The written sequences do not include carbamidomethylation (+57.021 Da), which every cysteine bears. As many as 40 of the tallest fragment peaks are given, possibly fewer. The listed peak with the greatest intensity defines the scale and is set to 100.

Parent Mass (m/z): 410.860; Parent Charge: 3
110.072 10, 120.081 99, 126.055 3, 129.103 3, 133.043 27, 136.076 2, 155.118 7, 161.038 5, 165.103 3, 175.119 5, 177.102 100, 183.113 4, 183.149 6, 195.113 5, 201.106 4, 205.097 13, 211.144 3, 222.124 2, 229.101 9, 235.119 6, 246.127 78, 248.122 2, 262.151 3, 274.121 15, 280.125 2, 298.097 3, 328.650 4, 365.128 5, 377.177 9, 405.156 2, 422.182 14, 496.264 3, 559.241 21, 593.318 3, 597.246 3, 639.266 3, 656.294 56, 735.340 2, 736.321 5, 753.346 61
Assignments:
y1+ +R 175.119
y2+ +S 262.151
y3+ +C 422.182
y4+ +H 559.241
y4++ 280.125
y5+ +P 656.294
y5++ 328.650
y6+ +P 753.346
y6++ 377.177
y3-NH3+ 405.156
y5-NH3+ 639.266
y6-H2O+ 735.340
y6-NH3+ 736.321
immonium H 110.072
immonium C(cam) 133.043
immonium Y 136.076
Candidates: {"[Carbamyl]-GYTLPPHCSR": "very high"}
Modifications: carbamylation on the N-terminus | Elemental formula: C52H79N17O16S | Calculated mass: 1229.5611 Da | Matched intensity: 37% | Backbone bonds with an ion: 6 of 9 | Species: Homo sapiens | Observed mass: 1229.558 Da | Order not shown by the fragments: G1-L4

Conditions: Source species: Homo sapiens. Sample conditions: strain: HEK293T; material: cells; method: Q Exactive, data-dependent MS/MS. The digestion used trypsin. These are HCD spectra.